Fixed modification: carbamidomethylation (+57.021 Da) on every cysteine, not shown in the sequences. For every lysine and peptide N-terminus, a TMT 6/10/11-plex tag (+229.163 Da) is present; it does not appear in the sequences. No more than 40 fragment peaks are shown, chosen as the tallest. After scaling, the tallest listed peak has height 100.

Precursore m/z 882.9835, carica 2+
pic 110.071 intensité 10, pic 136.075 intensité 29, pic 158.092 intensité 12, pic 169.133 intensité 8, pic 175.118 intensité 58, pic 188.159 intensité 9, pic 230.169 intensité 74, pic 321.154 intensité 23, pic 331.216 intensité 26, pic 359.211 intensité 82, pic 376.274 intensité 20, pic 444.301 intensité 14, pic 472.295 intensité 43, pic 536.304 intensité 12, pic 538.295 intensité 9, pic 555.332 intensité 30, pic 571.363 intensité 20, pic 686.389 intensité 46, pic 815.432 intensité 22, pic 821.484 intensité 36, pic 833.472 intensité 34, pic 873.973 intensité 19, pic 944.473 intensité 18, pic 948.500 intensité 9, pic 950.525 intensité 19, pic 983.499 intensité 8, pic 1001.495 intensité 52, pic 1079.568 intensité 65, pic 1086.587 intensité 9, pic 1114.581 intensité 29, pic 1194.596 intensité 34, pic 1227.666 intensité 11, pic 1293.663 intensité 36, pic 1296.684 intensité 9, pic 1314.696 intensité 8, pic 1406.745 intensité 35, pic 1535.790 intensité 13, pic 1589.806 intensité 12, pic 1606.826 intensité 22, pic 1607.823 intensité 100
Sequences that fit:
1) EIVDEEGILSLYR: 0.99
Intensity explained: 74%
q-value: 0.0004
Precursor neutral mass: 1763.952 Da
Order taken from the database: L11-Y12
Peak labels: {"b1": 359.211, "cleaved tag": 230.169, "y9": 1079.568, "y1": 175.118, "b7": 1001.495, "b4": 686.389, "b2": 472.295, "y7": 821.484, "y11": 1293.663, "y12": 1406.745, "y10": 1194.596, "b8": 1114.581, "Y immonium": 136.075, "a1": 331.216, "y2-NH3": 321.154, "b5": 815.432, "b3": 571.363, "y8": 950.525, "p-H2O^2": 873.973, "b6": 944.473, "a2": 444.301, "y1-NH3": 158.092, "b9": 1227.666, "y4": 538.295, "a8": 1086.587, "b10-H2O": 1296.684, "b10": 1314.696}

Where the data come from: Sampled organism(s): Nematostella vectensis. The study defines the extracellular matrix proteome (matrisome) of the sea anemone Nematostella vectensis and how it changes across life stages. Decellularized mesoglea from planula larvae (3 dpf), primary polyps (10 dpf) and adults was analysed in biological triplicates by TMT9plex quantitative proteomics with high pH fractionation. Recorded for this sample: material: decellularized mesoglea (extracellular matrix). Proteins were subjected to digestion with trypsin. These spectra were measured on Q Exactive.